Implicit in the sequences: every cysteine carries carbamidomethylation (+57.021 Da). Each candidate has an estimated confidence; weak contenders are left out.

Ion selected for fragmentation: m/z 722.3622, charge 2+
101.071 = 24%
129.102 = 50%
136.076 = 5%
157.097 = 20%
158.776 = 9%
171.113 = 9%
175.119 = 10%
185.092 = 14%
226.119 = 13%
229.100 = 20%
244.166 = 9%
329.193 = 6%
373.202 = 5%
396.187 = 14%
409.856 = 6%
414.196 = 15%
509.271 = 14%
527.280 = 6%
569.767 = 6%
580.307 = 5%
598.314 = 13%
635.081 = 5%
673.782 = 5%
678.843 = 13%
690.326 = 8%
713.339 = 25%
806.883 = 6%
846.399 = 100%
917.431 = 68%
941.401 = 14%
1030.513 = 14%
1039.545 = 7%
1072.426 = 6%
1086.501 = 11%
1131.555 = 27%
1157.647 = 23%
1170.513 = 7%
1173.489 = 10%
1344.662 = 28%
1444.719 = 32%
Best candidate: SPQTLAPVGEDAMK (90%)
Matched intensity: 64% | Bond coverage: 6 of 13 | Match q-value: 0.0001 | From protein: Symplekin (SYMPK, Q92797) | Species: Homo sapiens | Observed mass: 1442.710 Da | Stretches of unproven order: P7-K14
Peak identities: imm(Q) at 101.071, y1-H2O at 129.102, a2 at 157.097, b2 at 185.092, internal PQ at 226.119, b4-H2O at 396.187, b4 at 414.196, b5-H2O at 509.271, b5 at 527.280, b6-H2O at 580.307, b6 at 598.314, y13^2+ at 678.843, precursor-H2O^2+ at 713.339, y8 at 846.399, y9 at 917.431, y10 at 1030.513, y11 at 1131.555

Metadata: Organism: Homo sapiens. Proteins were digested with trypsin. Instrument used: Q Exactive Plus. These are deconvoluted peaks, so an ion of higher charge, the precursor included, can appear at its 1+ m/z.